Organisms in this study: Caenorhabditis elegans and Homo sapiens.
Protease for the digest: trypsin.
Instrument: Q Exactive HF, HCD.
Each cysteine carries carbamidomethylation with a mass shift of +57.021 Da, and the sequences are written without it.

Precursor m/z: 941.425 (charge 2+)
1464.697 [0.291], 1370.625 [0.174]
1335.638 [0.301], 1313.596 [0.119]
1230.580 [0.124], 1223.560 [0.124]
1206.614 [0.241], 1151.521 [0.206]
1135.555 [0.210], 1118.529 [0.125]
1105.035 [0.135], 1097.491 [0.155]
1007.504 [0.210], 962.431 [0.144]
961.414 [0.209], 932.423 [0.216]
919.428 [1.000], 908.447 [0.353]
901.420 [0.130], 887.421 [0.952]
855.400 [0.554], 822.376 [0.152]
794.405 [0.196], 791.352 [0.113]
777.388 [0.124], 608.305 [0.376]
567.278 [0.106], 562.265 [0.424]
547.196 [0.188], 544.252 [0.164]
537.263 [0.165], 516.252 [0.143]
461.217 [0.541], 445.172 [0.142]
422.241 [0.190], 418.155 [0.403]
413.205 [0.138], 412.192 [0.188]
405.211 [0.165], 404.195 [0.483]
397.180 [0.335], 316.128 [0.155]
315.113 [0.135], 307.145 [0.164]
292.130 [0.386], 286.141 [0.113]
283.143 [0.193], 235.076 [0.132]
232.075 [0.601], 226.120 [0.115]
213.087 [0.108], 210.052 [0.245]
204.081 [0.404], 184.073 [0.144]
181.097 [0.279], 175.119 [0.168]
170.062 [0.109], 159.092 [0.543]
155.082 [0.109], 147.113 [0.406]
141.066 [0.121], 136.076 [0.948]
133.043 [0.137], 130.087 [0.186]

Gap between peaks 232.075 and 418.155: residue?
The observed gap, 186.080, agrees with the residue mass of tryptophan (W), 186.079.

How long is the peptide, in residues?
It has 16 residues.

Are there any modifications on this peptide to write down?
No modifications to list.

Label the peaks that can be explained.
147.11,y1 +K
422.24,y3 +QF
537.26,y4 +D
608.31,y5 +A
794.41,y7 +SV
908.45,y8 +N
1206.61,y11 +AQV
1464.70,y13 +EE
232.08,b2 +CA
418.16,b3 +W
547.20,b4 +E
130.09,y1-NH3
405.21,y3-NH3
133.04,a1
204.08,a2
932.42,precursor-H2O²⁺
286.14,int(VAD)
445.17,int(WEE)
159.09,Imm-W

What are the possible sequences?
CAWEEAQVNSVADQFK
Match confidence: 99%
Other possibilities: none close